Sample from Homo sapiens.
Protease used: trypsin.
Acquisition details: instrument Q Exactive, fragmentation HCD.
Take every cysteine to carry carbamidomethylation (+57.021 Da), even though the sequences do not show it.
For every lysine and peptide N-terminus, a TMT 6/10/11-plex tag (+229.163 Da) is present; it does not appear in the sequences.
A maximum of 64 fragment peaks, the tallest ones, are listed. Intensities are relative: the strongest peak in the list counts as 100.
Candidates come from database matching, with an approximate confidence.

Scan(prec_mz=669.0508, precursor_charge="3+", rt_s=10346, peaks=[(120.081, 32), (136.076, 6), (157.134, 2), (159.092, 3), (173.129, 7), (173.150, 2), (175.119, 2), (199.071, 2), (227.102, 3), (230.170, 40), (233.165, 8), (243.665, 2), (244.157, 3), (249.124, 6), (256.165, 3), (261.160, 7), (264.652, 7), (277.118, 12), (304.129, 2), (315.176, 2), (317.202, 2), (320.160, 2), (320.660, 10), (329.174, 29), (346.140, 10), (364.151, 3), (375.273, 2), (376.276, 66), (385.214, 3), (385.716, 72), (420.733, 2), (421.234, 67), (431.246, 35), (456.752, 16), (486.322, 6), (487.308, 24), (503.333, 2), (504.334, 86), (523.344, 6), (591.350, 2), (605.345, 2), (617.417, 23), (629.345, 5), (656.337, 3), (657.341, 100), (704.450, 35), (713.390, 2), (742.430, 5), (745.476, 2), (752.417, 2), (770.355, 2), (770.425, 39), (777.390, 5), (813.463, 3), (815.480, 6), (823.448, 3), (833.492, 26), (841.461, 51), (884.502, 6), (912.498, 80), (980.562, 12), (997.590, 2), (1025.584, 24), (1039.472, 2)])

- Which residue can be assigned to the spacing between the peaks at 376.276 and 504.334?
  They sit 128.058 apart, and that matches glutamine (Q) (residue mass 128.059).

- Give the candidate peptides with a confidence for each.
  SNPELAAIFESIQK, probability 95%

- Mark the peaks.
  b4	657.34
y2	504.33
b7	912.50
y1	376.28
b6	841.46
intact tag	230.17
b5	770.43
b2	431.25
y4	704.45
immonium F	120.08
y5	833.49
y2-17	487.31
b8	1025.58
y3	617.42
FE internal	277.12
y6	980.56
FES-18 internal	346.14
IF-28 internal	233.17
IF internal	261.16
y2-18	486.32
a7	884.50
y5-18	815.48
FE-28 internal	249.12
a5	742.43
a4	629.35
y2-17^2	244.16
FES internal	364.15
LAA internal	256.17
b6-18	823.45
PE internal	227.10
a6	813.46
b1	317.20
b5-18	752.42
a8	997.59

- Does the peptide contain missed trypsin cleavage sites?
  No missed cleavages.